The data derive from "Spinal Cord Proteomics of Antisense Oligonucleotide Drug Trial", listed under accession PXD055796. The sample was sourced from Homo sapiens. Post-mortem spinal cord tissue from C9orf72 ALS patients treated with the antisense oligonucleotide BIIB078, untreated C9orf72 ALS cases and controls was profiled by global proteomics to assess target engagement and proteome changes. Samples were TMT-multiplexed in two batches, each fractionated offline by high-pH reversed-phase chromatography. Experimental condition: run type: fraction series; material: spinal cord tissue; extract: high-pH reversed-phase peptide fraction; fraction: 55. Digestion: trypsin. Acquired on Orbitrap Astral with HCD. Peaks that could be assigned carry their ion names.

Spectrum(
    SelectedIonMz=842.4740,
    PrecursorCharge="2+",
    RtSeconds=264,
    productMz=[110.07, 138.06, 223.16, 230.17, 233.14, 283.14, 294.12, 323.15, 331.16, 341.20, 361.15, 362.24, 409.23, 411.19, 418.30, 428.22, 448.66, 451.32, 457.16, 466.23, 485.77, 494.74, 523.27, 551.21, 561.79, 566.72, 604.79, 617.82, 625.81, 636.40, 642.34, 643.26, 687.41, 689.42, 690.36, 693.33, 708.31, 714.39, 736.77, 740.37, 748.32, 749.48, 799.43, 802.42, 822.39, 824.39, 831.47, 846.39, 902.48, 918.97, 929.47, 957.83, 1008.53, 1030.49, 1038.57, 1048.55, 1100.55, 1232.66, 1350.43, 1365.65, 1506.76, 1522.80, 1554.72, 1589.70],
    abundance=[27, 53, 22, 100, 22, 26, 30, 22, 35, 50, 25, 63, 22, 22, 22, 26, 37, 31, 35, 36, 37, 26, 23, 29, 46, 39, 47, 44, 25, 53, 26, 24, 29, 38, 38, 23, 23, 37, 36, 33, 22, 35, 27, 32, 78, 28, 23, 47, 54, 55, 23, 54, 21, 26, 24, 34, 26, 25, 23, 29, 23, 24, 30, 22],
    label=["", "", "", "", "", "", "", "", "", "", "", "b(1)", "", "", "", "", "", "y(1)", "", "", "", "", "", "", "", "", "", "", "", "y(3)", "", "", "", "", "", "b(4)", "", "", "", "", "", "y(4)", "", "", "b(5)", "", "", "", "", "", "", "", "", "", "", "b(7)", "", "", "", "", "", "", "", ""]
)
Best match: (tmtpro)-GESDELIGQK(tmtpro)
Reliability: 80%
Next best: none in contention
Neutral mass: 1682.933 Da